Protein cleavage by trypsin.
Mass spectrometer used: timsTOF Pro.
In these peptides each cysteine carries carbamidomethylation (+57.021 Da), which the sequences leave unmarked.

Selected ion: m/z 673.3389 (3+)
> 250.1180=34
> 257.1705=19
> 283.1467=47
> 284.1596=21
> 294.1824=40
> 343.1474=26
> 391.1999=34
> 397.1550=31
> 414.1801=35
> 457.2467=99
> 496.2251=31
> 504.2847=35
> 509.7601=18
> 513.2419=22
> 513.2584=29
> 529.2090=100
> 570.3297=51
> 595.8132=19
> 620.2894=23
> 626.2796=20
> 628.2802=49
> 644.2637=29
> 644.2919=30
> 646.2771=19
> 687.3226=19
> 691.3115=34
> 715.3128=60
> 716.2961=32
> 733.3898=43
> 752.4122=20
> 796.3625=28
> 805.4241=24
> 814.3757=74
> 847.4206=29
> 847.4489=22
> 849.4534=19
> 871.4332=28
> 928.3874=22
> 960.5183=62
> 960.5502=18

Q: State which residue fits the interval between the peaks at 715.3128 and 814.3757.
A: The interval measures 99.0629 and matches valine (V), residue mass 99.0684.

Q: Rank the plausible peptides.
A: {"SVDPNMAVMLLNYLYFK": "confident, 99%"}

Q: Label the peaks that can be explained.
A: y3 457.2467, b8 814.3757, y7 960.5183, b7 715.3128, y4 570.3297, y5 733.3898, y2 294.1824, internal LLNY 504.2847, internal PNMA 414.1801, internal LNY 391.1999, internal PNMAVM 644.2919, b6 644.2637, b8-H2O 796.3625, y6 847.4489, b9-NH3 928.3874

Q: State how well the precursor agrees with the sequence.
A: Calculated m/z 673.3424 implies an error of -5.2 ppm.